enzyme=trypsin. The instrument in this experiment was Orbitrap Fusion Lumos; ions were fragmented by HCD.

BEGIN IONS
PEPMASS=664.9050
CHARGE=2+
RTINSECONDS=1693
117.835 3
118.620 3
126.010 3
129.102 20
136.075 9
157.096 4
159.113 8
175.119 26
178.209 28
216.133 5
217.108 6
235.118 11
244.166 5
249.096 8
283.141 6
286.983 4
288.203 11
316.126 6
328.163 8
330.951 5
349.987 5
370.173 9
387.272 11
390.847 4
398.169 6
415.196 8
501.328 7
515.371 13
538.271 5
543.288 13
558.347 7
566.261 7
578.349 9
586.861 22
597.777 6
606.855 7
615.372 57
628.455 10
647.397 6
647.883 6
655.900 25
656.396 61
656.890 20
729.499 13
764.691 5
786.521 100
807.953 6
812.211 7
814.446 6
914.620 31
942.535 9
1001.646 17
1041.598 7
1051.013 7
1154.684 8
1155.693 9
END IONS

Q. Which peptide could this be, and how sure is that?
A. VGGNSKGTLKVLR
How sure: confident

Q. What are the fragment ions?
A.
y(1) 175.119
y(2) 288.203
y(3) 387.272
y(4) 515.371
y(5) 628.455
y(6) 729.499
y(7) 786.521
y(8) 914.620
y(9) 1001.646
y(9)^2+ 501.328
y(10)^2+ 558.347
y(11)^2+ 586.861
y(12)^2+ 615.372
b(2) 157.096
b(4) 328.163
b(5) 415.196
b(6) 543.288
b(9) 814.446
b(10) 942.535
b(11) 1041.598
b(12) 1154.684
y(11)-NH3 1155.693
y(11)-NH3^2+ 578.349
y(12)-NH3^2+ 606.855
b(5)-NH3 398.169
a(2) 129.102
p-H2O^2+ 655.900
p-NH3^2+ 656.396
int SK 216.133
int GGNS 316.126

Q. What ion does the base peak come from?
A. Peak at m/z 786.521, assigned y(7): the last 7 residues (GTLKVLR), charge 1+.

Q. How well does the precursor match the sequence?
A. The m/z should be 664.9041 in theory, so the error is +1.4 ppm.

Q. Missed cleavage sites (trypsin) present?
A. 2; cleavage was missed after K6 and K10.

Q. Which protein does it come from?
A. Complement C4-B preproprotein (C4B, H9YW54), residues 1370 to 1382 (shared; other genes: 3).